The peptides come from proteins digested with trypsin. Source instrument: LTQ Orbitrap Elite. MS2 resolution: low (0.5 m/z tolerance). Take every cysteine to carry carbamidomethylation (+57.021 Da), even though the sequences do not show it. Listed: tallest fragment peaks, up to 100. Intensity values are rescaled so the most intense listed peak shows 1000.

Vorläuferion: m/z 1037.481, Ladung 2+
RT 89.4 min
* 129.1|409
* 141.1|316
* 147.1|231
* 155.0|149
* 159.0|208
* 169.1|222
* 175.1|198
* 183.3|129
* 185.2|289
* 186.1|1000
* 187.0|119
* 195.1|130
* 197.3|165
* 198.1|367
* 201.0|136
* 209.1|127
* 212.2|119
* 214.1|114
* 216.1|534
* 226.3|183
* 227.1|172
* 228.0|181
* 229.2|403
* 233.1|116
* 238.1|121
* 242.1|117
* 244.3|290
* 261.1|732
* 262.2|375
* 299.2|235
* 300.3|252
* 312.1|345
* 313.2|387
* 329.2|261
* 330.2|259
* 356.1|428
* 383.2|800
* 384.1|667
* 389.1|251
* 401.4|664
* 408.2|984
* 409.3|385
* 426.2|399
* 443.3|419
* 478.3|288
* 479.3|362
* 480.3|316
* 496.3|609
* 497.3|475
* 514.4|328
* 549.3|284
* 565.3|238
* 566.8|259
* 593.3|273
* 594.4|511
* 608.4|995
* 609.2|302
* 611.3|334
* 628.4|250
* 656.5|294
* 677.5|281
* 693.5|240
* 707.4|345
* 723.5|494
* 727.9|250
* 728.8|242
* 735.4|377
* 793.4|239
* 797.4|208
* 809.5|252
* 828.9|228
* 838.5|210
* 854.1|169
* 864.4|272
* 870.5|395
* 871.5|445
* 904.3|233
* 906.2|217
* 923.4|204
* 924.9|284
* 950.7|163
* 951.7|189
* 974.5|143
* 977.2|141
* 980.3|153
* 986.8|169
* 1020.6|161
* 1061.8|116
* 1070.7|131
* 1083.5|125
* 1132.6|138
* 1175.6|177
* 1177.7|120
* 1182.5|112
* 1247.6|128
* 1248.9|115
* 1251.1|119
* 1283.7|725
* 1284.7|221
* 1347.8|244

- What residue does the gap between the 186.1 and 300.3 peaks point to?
  Peak-to-peak difference 114.2; matches asparagine (N), residue mass 114.0.

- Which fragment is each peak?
  y1-H2O+: 129.1
y1+: 147.1
b2-NH3+: 169.1
b2+: 186.1
y2+: 261.1
b3+: 300.3
b4-H2O+: 383.2
y3+: 408.2
y3+ isotope: 409.3
b5-H2O+: 496.3
b5+: 514.4
y5+: 608.4
y5+ isotope: 609.2
b6-NH3+: 611.3
b6+: 628.4
y6+: 723.5
y7+: 870.5

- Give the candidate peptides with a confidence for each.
  ANNTLNVTDNM(+15.99)FDSLFNK [very high]